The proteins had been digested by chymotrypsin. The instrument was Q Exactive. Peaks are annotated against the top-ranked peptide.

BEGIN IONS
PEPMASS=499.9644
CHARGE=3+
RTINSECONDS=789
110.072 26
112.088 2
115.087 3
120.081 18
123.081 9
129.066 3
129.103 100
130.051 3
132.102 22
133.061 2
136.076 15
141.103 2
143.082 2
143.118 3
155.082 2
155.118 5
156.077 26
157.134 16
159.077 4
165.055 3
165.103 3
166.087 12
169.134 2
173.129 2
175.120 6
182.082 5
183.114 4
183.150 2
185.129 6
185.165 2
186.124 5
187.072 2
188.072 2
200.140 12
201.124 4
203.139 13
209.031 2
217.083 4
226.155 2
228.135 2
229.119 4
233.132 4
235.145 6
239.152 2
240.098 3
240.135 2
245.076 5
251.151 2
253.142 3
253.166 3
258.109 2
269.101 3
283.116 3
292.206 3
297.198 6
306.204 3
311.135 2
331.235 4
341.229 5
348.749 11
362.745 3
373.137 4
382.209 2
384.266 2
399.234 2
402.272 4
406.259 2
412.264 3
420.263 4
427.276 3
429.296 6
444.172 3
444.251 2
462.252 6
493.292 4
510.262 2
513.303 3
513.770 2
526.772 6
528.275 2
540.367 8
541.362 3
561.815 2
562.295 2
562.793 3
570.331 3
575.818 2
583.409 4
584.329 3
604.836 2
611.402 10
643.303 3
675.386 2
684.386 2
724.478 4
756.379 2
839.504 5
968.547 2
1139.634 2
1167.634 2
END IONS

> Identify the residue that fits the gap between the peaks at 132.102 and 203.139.
Subtraction gives 71.037, which matches the residue mass of alanine (A) (71.037).

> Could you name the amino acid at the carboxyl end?
That is leucine or isoleucine (L/I).

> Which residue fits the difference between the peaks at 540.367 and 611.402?
The gap amounts to 71.035; the matching residue is alanine (A) at residue mass 71.037.

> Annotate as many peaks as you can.
y1 +L at 132.102, y2 +A at 203.139, y3 +K at 331.235, y4 +A at 402.272, y8++ at 444.251, b2 +LA at 185.129, b3 +R at 341.229, b4 +A at 412.264, b5 +K at 540.367, b6 +A at 611.402, b6++ at 306.204, b7 +L at 724.478, b7++ at 362.745, b8 +D at 839.504, b8++ at 420.263, b9 +E at 968.547, b11 +QA at 1167.634, b11++ at 584.329, y5-NH3 at 513.303, y7-H2O at 756.379, y11-H2O at 1139.634, y11-H2O++ at 570.331, y13-NH3++ at 684.386, b6-H2O++ at 297.198, b11-NH3++ at 575.818, b13-NH3++ at 675.386, a2 at 157.134, a6 at 583.409, internal DEQ at 373.137, internal QAKA at 399.234, internal ARAK at 427.276, internal DEQA at 444.172, immonium R-NH3 at 112.088

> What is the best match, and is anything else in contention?
LARAKALDEQAKAL, very high, 99%